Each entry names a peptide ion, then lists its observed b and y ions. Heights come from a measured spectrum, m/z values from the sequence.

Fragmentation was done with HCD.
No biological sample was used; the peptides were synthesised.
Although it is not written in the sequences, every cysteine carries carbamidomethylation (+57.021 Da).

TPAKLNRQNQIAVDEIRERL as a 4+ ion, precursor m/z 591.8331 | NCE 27
132.10 521 y1
199.11 630 b2
270.14 96 b3
287.18 56 y4²⁺
313.19 46 b6²⁺
343.72 491 y5²⁺
408.24 378 y6²⁺
511.32 46 b5
515.29 98 y8²⁺
550.81 224 y9²⁺
576.32 148 b10²⁺
580.66 70 y14³⁺
607.35 199 y10²⁺
618.67 324 y15³⁺
632.86 60 b11²⁺
656.36 789 y16³⁺
668.38 80 b12²⁺
671.38 88 y11²⁺
699.06 671 y17³⁺
722.74 999 y18³⁺
728.40 65 y12²⁺
755.09 215 y19³⁺
775.43 169 b14²⁺
839.95 125 b15²⁺

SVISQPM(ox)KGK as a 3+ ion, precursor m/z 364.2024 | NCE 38
147.11 634 y1
187.11 414 b2
204.13 376 y2
240.14 77 y4²⁺
288.66 44 y5²⁺
300.19 29 b3
332.23 651 y3
479.26 208 y4
576.32 999 y5
791.41 103 y7

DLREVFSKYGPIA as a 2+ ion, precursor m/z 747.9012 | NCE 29
203.14 43 y2
229.12 23 b2
300.19 346 y3
357.21 245 y4
385.22 53 b3
514.26 49 b4
520.28 111 y5
555.80 43 y10²⁺
569.80 64 b9²⁺
598.31 86 b10²⁺
613.33 120 b5
633.85 38 y11²⁺
646.84 46 b11²⁺
648.37 38 y6
690.39 999 y12²⁺
703.38 251 b12²⁺
735.40 53 y7
760.40 209 b6
847.43 143 b7
882.47 47 y8
975.53 280 b8
981.54 26 y9
1110.58 87 y10
1138.59 190 b9
1195.61 197 b10

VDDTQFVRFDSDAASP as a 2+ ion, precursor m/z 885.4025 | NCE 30
116.07 892 y1
203.10 999 y2
215.10 74 b2
274.14 23 y3
330.13 91 b3
431.18 91 b4
559.24 94 b5
612.29 49 b10²⁺
655.80 35 b11²⁺
706.30 121 b6
713.32 277 b12²⁺
748.84 147 b13²⁺
778.35 33 y14²⁺
784.35 53 b14²⁺
805.37 85 b7
827.87 51 b15²⁺
961.47 162 b8
965.43 82 y9
1064.50 40 y10
1108.54 45 b9
1211.57 142 y11
1223.57 185 b10
1310.60 54 b11
1425.63 245 b12
1440.68 27 y13
1496.67 188 b13
1567.70 380 b14
1654.73 141 b15

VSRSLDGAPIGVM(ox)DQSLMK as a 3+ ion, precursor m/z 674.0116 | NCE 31
147.11 171 y1
187.11 18 b2
278.15 38 y2
391.24 30 y3
393.71 38 b8²⁺
434.70 20 y7²⁺
442.24 112 b9²⁺
478.27 24 y4
484.23 23 y8²⁺
527.29 33 b11²⁺
569.29 26 y10²⁺
606.33 40 y5
617.81 245 y11²⁺
658.35 105 b6
715.37 108 b7
721.35 137 y6
786.41 999 b8
868.39 274 y7
967.46 81 y8
996.55 92 b10
1024.48 358 y9
1053.57 140 b11
1137.56 78 y10
1234.62 24 y11